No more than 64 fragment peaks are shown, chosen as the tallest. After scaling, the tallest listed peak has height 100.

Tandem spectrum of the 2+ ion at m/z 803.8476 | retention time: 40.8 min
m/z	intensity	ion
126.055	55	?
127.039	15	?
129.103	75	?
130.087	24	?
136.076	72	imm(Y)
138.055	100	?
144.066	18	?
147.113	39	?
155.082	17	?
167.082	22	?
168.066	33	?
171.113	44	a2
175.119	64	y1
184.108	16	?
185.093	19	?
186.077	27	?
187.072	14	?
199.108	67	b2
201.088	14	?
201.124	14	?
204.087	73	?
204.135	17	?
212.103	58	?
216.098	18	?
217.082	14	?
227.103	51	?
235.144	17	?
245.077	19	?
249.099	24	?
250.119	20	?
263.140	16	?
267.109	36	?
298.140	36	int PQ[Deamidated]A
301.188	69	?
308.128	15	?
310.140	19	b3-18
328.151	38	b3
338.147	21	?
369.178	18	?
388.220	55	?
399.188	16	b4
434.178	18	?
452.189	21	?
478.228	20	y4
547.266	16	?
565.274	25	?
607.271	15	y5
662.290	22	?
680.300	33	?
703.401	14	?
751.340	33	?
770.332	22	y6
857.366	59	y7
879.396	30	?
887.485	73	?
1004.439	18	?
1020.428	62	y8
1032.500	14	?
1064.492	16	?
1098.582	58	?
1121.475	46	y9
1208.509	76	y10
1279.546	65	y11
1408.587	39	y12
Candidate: TPQ[Deamidated]ASTYSYETSDR
Est. probability: 99%
Elemental formula: C67H99N17O29 | Explained intensity: 35% | Bond coverage: 10 of 13 | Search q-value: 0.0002 | Observed mass: 1605.681 Da

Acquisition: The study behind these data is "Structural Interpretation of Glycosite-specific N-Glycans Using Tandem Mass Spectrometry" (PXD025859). Sample conditions: organism: Mus musculus; material: brain; treatment: sialidase. Proteins were subjected to digestion with trypsin. Note that the data were acquired on Orbitrap Fusion Lumos with HCD fragmentation.